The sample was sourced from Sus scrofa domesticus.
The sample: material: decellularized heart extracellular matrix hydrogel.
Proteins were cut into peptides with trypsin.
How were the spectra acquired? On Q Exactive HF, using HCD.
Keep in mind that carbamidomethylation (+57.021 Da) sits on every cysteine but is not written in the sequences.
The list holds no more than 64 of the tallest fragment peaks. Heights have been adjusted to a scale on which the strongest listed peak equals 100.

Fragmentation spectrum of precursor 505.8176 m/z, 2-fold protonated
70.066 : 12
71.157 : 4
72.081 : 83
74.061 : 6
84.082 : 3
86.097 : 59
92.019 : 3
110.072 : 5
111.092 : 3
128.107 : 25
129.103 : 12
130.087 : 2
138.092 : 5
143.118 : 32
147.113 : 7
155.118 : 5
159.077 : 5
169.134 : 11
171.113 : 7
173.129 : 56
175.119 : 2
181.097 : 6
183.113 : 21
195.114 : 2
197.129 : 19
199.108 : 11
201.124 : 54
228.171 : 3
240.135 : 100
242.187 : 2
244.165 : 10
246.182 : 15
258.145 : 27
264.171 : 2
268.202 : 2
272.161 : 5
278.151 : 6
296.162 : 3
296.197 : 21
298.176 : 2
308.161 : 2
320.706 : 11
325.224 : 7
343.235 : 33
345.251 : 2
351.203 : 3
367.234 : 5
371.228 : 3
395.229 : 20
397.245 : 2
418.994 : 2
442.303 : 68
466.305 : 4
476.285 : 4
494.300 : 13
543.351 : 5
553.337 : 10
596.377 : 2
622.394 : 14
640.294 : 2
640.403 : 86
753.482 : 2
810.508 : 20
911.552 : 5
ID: VTGIPTPVVK
Chance of being right: 99%
Competing matches: none in contention
Chemical formula: C47H83N11O13
Theoretical neutral mass: 1009.6172 Da
Precursor mass error: +3.4 ppm
Bonds covered: 9 of 9
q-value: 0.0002
Observed mass: 1009.621 Da
Fragment matches: 70.066 imm(P), 72.081 imm(V), 74.061 imm(T), 84.082 imm(K-17), 86.097 imm(L/I), 129.103 y1-18, 130.087 y1-17, 143.118 int(GI-28), 147.113 y1, 159.077 int(TG), 169.134 int(PV-28), 171.113 int(GI), 173.129 a2, 181.097 int(PT-18), 183.113 b2-18, 197.129 int(PV), 199.108 int(PT), 201.124 b2, 228.171 y2-18, 240.135 b3-18, 246.182 y2, 258.145 b3, 272.161 int(TGI), 278.151 int(PTP-18), 296.162 int(PTP), 296.197 int(PVV), 298.176 int(TPV), 320.706 y6^2, 343.235 a4, 345.251 y3, 371.228 b4, 395.229 int(PTPV), 397.245 y8-17^2, 442.303 y4, 494.300 int(PTPVV), 543.351 y5, 622.394 y6-18, 640.403 y6, 753.482 y7, 810.508 y8, 911.552 y9